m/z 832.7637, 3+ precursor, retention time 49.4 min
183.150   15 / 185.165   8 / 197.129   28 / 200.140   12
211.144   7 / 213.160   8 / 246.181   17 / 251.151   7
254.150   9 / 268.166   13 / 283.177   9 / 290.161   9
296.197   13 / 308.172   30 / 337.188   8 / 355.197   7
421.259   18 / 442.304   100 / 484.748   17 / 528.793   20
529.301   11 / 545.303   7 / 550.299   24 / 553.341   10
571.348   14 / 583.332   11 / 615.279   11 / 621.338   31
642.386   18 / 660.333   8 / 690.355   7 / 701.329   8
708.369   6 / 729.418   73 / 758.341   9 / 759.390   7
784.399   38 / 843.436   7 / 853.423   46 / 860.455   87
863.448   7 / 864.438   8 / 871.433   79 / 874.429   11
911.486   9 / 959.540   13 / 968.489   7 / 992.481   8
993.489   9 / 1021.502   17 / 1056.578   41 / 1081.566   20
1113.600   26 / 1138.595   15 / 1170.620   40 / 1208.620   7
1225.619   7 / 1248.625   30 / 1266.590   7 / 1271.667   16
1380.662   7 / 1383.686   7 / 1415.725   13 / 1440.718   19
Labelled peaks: y4 442.30; y8 860.46; b8 871.43; y7 729.42; b8-H2O 853.42; y10 1056.58; y12 1170.62; b7 784.40; b6 621.34; b3 308.17; int PV 197.13; y11 1113.60; b5 550.30; y10++ 528.79; b10 1081.57; b15 1440.72; y6 642.39; b4 421.26; b9++ 484.75; y2 246.18; y13 1271.67; b11 1138.60; int PL-CO 183.15; y5 571.35; int PLG 268.17; y15 1415.73; int PVV 296.20; int PVMSAE 615.28; y5-H2O 553.34; int GPV 254.15; b3-H2O 290.16; int SPLG 355.20; int PL 211.14; y8-NH3 843.44; b12 1225.62; int IH 251.15; b9 968.49; b14 1383.69; y15++ 708.37
Interpretation: GIHIEAYSPLGSTGGPVMSAEPVVK (prob. 99%)
Elemental formula: C111H178N28O35S
Calculated mass: 2495.2730 Da
Share of listed intensity explained: 80%
Bonds covered: 19 of 24
Stretches of unproven order: G1-H3, P16-V17, P22-V23, V24-K25

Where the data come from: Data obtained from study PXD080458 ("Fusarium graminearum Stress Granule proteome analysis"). The sample derives from Fusarium graminearum. Sample conditions: extract: stress granule-enriched fraction. Digested with trypsin. Spectra from Q Exactive.